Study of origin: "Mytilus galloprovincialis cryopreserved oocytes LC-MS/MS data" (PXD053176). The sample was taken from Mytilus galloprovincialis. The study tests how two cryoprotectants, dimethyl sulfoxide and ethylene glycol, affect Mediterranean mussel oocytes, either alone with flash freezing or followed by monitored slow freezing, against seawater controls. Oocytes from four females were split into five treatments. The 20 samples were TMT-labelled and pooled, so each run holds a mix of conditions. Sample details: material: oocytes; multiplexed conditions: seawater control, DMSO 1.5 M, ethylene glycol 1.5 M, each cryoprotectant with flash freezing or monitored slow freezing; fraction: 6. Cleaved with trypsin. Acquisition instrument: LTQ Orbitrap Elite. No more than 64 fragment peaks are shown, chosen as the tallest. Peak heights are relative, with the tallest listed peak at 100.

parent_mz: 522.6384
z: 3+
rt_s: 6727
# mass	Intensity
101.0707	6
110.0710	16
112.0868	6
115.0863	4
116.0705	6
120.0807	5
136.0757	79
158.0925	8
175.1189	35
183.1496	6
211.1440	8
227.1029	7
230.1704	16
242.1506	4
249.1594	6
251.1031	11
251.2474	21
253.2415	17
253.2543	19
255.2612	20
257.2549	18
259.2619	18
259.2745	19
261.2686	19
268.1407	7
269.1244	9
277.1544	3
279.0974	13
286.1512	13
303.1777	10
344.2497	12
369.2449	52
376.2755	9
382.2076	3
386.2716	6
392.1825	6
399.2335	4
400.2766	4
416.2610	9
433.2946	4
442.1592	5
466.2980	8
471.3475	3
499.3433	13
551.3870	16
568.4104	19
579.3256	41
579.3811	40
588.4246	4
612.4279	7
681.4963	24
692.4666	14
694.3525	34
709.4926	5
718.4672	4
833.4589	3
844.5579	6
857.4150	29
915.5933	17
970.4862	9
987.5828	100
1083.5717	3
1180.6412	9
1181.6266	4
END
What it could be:
1) (tmt)-RPLLYDYLQR - very high
Modifications: a TMT 6/10/11-plex tag on the N-terminus; Calculated mass: 1564.8929 Da; Neutral mass: 1564.893 Da; Order taken from the database: P2-L4
Peak assignments: 101.0707 Imm-Q, 112.0868 Imm-R-NH3, 136.0757 Imm-Y, 158.0925 y1-NH3, 175.1189 y1, 183.1496 int PL-CO, 211.1440 int PL, 230.1704 intact tag, 242.1506 int LQ, 249.1594 int LY-CO, 251.1031 int YD-CO, 277.1544 int LY, 279.0974 int YD, 286.1512 y2-NH3, 303.1777 y2, 386.2716 b1, 392.1825 int LYD, 399.2335 y3-NH3, 416.2610 y3, 442.1592 int YDY, 466.2980 b2-NH3, 568.4104 a3, 579.3256 y4, 579.3811 b3-NH3, 681.4963 a4, 692.4666 b4-NH3, 694.3525 y5, 709.4926 b4, 857.4150 y6, 987.5828 b6, 1180.6412 y9